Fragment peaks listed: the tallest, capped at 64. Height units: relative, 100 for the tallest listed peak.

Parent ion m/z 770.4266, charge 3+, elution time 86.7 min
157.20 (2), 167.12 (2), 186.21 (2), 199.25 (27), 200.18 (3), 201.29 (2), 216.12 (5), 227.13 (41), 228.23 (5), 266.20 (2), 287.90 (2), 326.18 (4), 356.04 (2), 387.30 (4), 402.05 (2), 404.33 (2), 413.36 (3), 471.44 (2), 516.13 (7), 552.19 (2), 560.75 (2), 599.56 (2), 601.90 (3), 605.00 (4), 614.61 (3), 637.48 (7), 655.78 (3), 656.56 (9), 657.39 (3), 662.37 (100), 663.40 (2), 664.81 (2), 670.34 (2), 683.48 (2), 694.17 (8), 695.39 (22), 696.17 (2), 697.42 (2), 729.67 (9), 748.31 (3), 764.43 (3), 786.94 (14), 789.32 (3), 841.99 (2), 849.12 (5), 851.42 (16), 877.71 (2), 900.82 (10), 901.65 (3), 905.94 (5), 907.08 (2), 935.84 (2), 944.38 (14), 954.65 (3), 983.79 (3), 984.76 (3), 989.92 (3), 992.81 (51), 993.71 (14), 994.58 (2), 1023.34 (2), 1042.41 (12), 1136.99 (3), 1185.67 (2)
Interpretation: LIVPSVENAIAGDAFRPGDVIR (99%)
Formula: C103H169N29O31
Calculated mass: 2308.2539 Da
Error: +1.7 ppm
Matched intensity: 69%
Bonds covered: 11 of 21
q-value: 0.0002
From protein: Leucine aminopeptidase (TK0001_2792, A0A2N9APW5)
Position in protein: 282-303
Organism: Methylorubrum extorquens
Neutral mass: 2308.258 Da
Residues whose order the peaks leave open: E7-N8, G12-R16, P17-D19, V20-R22
Identified fragments:
a2	199.25
b2	227.13
b3	326.18
y3	387.30
y11^2+	601.90
y12^2+	637.48
y6	656.56
y6 M+1	657.39
y19^3+	662.37
y13^2+	694.17
y20^3+	695.39
y14^2+	729.67
y16^2+	851.42
y17^2+	900.82
y18^2+	944.38
y19^2+	992.81
y20^2+	1042.41

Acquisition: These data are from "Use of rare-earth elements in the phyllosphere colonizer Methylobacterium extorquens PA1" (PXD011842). Taxonomy: Methylorubrum extorquens PA1. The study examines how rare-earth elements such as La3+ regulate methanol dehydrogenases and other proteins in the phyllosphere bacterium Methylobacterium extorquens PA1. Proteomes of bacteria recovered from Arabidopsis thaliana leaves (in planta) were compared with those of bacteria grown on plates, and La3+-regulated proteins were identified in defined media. Recorded for this sample: strain: PA1; material: bacterial cells. The protease used was trypsin. Data were collected with HCD fragmentation on Orbitrap Fusion. Fragments were measured at unit resolution, so match them within 0.5 m/z.